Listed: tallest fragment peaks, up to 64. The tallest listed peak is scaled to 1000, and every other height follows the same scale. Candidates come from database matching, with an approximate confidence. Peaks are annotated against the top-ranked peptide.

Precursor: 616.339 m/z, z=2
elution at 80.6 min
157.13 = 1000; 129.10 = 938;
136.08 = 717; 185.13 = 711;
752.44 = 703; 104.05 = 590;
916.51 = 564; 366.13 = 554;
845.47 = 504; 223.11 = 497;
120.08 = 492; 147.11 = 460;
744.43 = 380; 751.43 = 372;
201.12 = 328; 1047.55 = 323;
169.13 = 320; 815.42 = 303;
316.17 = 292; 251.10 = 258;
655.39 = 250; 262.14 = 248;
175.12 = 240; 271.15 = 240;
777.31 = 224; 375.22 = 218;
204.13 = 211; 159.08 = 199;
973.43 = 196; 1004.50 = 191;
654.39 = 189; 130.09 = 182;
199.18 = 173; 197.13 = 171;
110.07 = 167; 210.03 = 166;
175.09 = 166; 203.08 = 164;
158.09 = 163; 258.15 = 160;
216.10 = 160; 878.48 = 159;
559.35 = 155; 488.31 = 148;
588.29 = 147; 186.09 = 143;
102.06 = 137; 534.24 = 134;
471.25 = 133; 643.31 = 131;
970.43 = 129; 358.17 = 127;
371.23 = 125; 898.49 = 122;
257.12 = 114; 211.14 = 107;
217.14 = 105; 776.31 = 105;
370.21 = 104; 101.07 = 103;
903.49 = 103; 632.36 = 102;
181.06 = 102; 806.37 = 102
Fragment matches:
| m/z | ion |
|---|---|
| 147.11 | y1 |
| 262.14 | y2 |
| 375.22 | y3 |
| 488.31 | y4 |
| 559.35 | y5 |
| 744.43 | y7 |
| 845.47 | y8 |
| 916.51 | y9 |
| 1047.55 | y10 |
| 185.13 | b2 |
| 316.17 | b3 |
| 129.10 | y1-H2O |
| 130.09 | y1-NH3 |
| 898.49 | y9-H2O |
| 157.13 | a2 |
| 257.12 | int GQA |
| 358.17 | int ATGQ |
| 370.21 | int GQAL |
| 101.07 | imm(Q) |
| 104.05 | imm(M) |
Sequences that fit:
1. ALMATGQALIDK (prob. 99%)
Modifications: none | Chemical formula: C53H94N14O17S | Calculated mass: 1230.6642 Da | Share of listed intensity explained: 42% | Precursor neutral mass: 1230.663 Da

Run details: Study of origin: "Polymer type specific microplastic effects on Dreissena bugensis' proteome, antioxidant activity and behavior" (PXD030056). Species of origin: Dreissena rostriformis bugensis. Recorded for this sample: material: digestive gland. Digested with trypsin. The spectra were recorded on Q Exactive HF-X.